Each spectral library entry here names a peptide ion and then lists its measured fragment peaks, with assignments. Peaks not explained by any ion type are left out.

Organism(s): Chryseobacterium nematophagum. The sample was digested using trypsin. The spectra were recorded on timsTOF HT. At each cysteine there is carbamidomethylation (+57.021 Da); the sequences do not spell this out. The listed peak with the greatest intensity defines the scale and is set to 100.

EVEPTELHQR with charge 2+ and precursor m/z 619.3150
(303.18 4) "y_2";
(440.24 3) "y_3";
(553.32 17) "y_4";
(610.31 7) "prec-H2O++";
(682.36 23) "y_5";
(706.35 5) "int. PTELHQ";
(765.39 5) "y_6-H2O";
(780.37 3) "b_7-H2O";
(783.41 16) "y_6";
(798.40 2) "b_7";
(880.47 100) "y_7";
(991.50 26) "y_8-H2O";
(1009.51 27) "y_8";
(1237.63 16) "prec"
Match confidence: very strong